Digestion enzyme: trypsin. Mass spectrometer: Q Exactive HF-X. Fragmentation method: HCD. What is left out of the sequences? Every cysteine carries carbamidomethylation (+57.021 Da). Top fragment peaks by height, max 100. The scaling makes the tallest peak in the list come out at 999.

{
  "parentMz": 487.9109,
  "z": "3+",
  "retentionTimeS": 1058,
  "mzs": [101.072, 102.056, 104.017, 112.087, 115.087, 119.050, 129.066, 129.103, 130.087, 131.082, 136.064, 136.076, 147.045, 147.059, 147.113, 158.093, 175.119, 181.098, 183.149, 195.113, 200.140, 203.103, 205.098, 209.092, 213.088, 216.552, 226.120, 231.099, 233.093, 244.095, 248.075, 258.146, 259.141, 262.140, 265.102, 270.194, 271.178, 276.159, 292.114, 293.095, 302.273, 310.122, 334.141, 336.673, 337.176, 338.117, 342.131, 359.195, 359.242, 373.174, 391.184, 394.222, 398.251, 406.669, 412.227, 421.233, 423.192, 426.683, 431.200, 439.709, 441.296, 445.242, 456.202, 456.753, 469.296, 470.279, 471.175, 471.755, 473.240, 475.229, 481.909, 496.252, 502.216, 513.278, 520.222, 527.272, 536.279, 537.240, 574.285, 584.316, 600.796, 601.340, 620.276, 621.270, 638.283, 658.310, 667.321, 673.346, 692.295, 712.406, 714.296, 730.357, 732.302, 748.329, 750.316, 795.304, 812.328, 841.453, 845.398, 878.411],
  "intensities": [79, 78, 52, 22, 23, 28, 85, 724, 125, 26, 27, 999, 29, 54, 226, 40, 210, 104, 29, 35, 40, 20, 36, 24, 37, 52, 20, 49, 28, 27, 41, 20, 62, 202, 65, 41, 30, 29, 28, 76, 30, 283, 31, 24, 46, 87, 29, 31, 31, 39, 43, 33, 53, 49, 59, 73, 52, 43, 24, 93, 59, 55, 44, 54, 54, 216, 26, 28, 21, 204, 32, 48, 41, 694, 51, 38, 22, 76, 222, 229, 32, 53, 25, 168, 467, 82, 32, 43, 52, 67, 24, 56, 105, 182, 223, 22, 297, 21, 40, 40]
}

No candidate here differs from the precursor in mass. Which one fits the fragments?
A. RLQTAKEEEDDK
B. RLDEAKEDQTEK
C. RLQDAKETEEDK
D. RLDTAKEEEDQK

Choice C (RLQDAKETEEDK).

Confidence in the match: confident
Identified fragments: imm. Q (101.072), imm. E (102.056), imm. R-NH3 (112.087), y1-H2O (129.103), y1-NH3 (130.087), y1 (147.113), y2 (262.140), b2 (270.194), internal KET (359.195), y3-H2O (373.174), y3 (391.184), b3 (398.251), b7-H2O^2 (412.227), b7^2 (421.233), y7-NH3^2 (431.200), y7^2 (439.709), b8^2 (471.755), y8^2 (475.229), parent-H2O^3 (481.909), b4-NH3 (496.252), y4-H2O (502.216), b4 (513.278), y4 (520.222), b9-H2O^2 (527.272), b9^2 (536.279), b5 (584.316), b10^2 (600.796), y5 (621.270), b11^2 (658.310), b6 (712.406), y6-H2O (732.302), y6 (750.316), b7 (841.453), y7 (878.411)